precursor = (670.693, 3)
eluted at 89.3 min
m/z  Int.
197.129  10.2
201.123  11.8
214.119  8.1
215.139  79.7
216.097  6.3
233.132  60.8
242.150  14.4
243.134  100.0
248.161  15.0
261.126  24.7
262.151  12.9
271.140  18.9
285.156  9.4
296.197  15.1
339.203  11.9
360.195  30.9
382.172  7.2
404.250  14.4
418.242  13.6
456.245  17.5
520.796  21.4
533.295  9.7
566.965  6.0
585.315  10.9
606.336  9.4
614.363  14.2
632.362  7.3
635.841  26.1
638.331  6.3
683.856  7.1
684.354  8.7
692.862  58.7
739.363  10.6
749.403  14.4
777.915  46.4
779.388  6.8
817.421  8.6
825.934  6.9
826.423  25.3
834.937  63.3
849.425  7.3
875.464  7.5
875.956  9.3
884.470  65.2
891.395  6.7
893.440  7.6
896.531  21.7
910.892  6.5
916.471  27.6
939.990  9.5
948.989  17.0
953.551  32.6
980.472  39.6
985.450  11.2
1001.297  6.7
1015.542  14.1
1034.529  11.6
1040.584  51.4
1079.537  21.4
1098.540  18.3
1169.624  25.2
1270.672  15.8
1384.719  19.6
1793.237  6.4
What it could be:
1. IEVNGLNTESGPKGPVGVSR, probability 99%
PTMs: none; Chemical formula: C85H144N26O30; Monoisotopic mass: 2009.0542 Da; Cleavages seen: 14 of 19; Protein's organism: Chlorobaculum tepidum; Residues whose order the peaks leave open: P12-G14, P15-V16, G17-V18, S19-R20
Ion assignments: 262.151 [y2+], 418.242 [y4+], 614.363 [y6+], 896.531 [y9+], 953.551 [y10+], 1040.584 [y11+], 520.796 [y11++], 1169.624 [y12+], 585.315 [y12++], 1270.672 [y13+], 635.841 [y13++], 1384.719 [y14+], 692.862 [y14++], 749.403 [y15++], 777.915 [y16++], 834.937 [y17++], 884.470 [y18++], 948.989 [y19++], 243.134 [b2+], 456.245 [b4+], 683.856 [y14-H2O++], 684.354 [y14-NH3++], 825.934 [y17-H2O++], 826.423 [y17-NH3++], 875.464 [y18-H2O++], 875.956 [y18-NH3++], 939.990 [y19-H2O++], 215.139 [a2+], 197.129 [int(PV)], 214.119 [int(VN)], 216.097 [int(NT)], 271.140 [int(VNG)], 285.156 [int(NGL)]

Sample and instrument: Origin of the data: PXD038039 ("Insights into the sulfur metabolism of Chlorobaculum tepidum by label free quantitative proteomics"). The biological material was derived from Chlorobaculum tepidum TLS. Enzymatic digestion was performed using trypsin. The fragmentation method was HCD.